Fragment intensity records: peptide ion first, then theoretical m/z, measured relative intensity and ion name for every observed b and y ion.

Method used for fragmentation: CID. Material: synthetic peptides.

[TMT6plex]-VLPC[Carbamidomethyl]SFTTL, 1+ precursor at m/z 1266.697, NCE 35
442.3227 <659> <b2>
539.3754 <30> <b3>
699.4061 <200> <b4>
728.3284 <20> <y6>
786.4381 <380> <b5>
825.3811 <999> <y7>
933.5065 <729> <b6>
938.4652 <649> <y8>
1034.5542 <859> <b7>
1135.6019 <989> <b8>

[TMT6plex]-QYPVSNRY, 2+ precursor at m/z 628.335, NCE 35
338.1823 <400> <y2>
358.2288 <649> <b1>
452.2252 <100> <y3>
521.2921 <749> <b2>
537.7983 <500> <b7²⁺>
539.2573 <999> <y4>
618.3448 <100> <b3>
717.4133 <350> <b4>
735.3784 <549> <y6>
804.4453 <400> <b5>
898.4418 <350> <y7>
918.4882 <350> <b6>

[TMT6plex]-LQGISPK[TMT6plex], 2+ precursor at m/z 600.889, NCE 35
343.2543 <500> <b1>
376.2757 <420> <y1>
429.7660 <10> <y6²⁺>
471.3128 <490> <b2>
473.3285 <999> <y2>
528.3343 <410> <b3>
560.3605 <659> <y3>
641.4184 <549> <b4>
673.4446 <130> <y4>
728.4504 <539> <b5>
730.4661 <549> <y5>
825.5032 <20> <b6>
858.5247 <340> <y6>

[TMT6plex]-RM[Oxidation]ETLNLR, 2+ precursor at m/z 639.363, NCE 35
288.2030 <69> <y2>
386.2713 <276> <b1>
402.2459 <34> <y3>
495.7656 <69> <b6²⁺>
515.3300 <138> <y4>
533.3067 <69> <b2>
552.3077 <241> <b7²⁺>
616.3777 <999> <y5>
662.3493 <310> <b3>
745.4203 <138> <y6>
892.4557 <207> <y7>
990.5240 <69> <b6>
1103.6080 <207> <b7>

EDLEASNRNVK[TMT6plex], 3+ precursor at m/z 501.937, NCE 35
238.1757 <11> <y2²⁺>
245.0768 <64> <b2>
295.1972 <32> <y3²⁺>
358.1609 <64> <b3>
373.2477 <53> <y4²⁺>
376.2757 <999> <y1>
430.2692 <202> <y5²⁺>
458.2120 <64> <b8²⁺>
473.7852 <617> <y6²⁺>
475.3441 <255> <y2>
487.2035 <149> <b4>
509.3038 <627> <y7²⁺>
515.2334 <64> <b9²⁺>
558.2406 <53> <b5>
564.7676 <340> <b10²⁺>
573.8251 <723> <y8²⁺>
589.3871 <128> <y3>
630.3671 <372> <y9²⁺>
645.2726 <21> <b6>
687.8806 <11> <y10²⁺>

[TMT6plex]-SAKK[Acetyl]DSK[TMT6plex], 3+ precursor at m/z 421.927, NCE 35
258.6708 <20> <b3²⁺>
289.6710 <20> <y3²⁺>
343.7236 <999> <b4²⁺>
374.7238 <340> <y4²⁺>
376.2757 <320> <y1>
388.2393 <10> <b2>
401.2370 <939> <b5²⁺>
444.7531 <110> <b6²⁺>
463.3078 <899> <y2>
474.2898 <20> <y6²⁺>
516.3343 <370> <b3>
578.3347 <909> <y3>
686.4398 <20> <b4>
748.4402 <20> <y4>

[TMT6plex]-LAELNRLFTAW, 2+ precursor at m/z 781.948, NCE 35
276.1343 <30> <y2>
343.2543 <200> <b1>
377.1819 <10> <y3>
414.2914 <160> <b2>
463.7847 <200> <b6²⁺>
520.3267 <80> <b7²⁺>
524.2504 <10> <y4>
543.3340 <420> <b3>
593.8609 <250> <b8²⁺>
644.3848 <420> <b9²⁺>
656.4180 <160> <b4>
679.9033 <999> <b10²⁺>
770.4610 <70> <b5>
793.4355 <40> <y6>
907.4785 <120> <y7>
926.5621 <70> <b6>
1020.5625 <370> <y8>
1039.6461 <60> <b7>
1149.6051 <190> <y9>
1186.7146 <110> <b8>
1220.6422 <490> <y10>
1287.7622 <50> <b9>
1358.7993 <40> <b10>

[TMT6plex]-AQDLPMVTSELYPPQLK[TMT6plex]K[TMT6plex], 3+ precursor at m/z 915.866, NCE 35
301.2073 <10> <b1>
376.2757 <40> <y1>
429.2659 <30> <b2>
487.8418 <30> <y4²⁺>
536.3682 <100> <y5²⁺>
544.2928 <280> <b3>
584.8945 <719> <y6²⁺>
657.3769 <410> <b4>
666.4262 <150> <y7²⁺>
722.9683 <60> <y8²⁺>
733.5336 <50> <y2>
754.4297 <10> <b5>
787.4895 <20> <y9²⁺>
831.0056 <30> <y10²⁺>
846.6177 <40> <y3>
881.5294 <30> <y11²⁺>
885.4702 <290> <b6>
974.6763 <40> <y4>
984.5386 <210> <b7>
996.5839 <10> <y13²⁺>
1045.1102 <90> <y14²⁺>
1071.7290 <200> <y5>
1085.5863 <80> <b8>
1101.6522 <180> <y15²⁺>
1168.7819 <999> <y6>
1172.6183 <20> <b9>
1185.6608 <60> <b17²⁺>
1301.6609 <70> <b10>
1331.8451 <110> <y7>
1414.7449 <90> <b11>
1444.9292 <20> <y8>
1577.8082 <180> <b12>
1674.8611 <20> <b13>

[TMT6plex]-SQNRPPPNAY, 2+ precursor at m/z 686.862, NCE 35
317.2022 <80> <b1>
406.7325 <30> <b5²⁺>
445.2608 <100> <b2>
455.2588 <40> <b6²⁺>
464.2140 <100> <y4>
503.7852 <70> <b7²⁺>
559.3038 <130> <b3>
560.8067 <360> <b8²⁺>
561.2667 <549> <y5>
596.3253 <250> <b9²⁺>
658.3195 <999> <y6>
715.4048 <539> <b4>
812.4576 <20> <b5>
814.4206 <70> <y7>
928.4636 <90> <y8>
1056.5221 <80> <y9>
1120.6061 <20> <b8>

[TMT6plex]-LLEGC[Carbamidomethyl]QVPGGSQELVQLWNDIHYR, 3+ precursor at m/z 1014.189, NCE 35
338.1823 <50> <y2>
343.2543 <20> <b1>
409.2012 <20> <y6²⁺>
456.3383 <40> <b2>
475.2412 <110> <y3>
558.7829 <30> <y8²⁺>
585.3809 <70> <b3>
588.3253 <120> <y4>
622.8122 <30> <y9²⁺>
642.4024 <60> <b4>
672.3464 <40> <y10²⁺>
703.3522 <70> <y5>
728.8884 <30> <y11²⁺>
793.4097 <140> <y12²⁺>
802.4330 <60> <b5>
817.3951 <190> <y6>
857.4390 <30> <y13²⁺>
900.9550 <40> <y14²⁺>
929.4658 <40> <y15²⁺>
930.4916 <280> <b6>
957.9765 <20> <y16²⁺>
1003.4744 <210> <y7>
1006.5029 <20> <y17²⁺>
1029.5601 <999> <b7>
1056.0371 <30> <y18²⁺>
1116.5585 <200> <y8>
1126.6128 <20> <b8>
1183.6343 <30> <b9>
1228.5924 <80> <y21²⁺>
1240.6558 <50> <b10>
1244.6171 <260> <y9>
1293.1138 <10> <y22²⁺>
1327.6877 <40> <b11>
1343.6855 <150> <y10>
1349.6558 <20> <y23²⁺>
1352.1918 <160> <b22²⁺>
1433.7234 <100> <b23²⁺>
1455.7463 <20> <b12>
1456.7695 <60> <y11>
1584.7889 <50> <b13>
1585.8121 <50> <y12>
1697.8730 <30> <b14>
1796.9414 <60> <b15>
1925.0000 <10> <b16>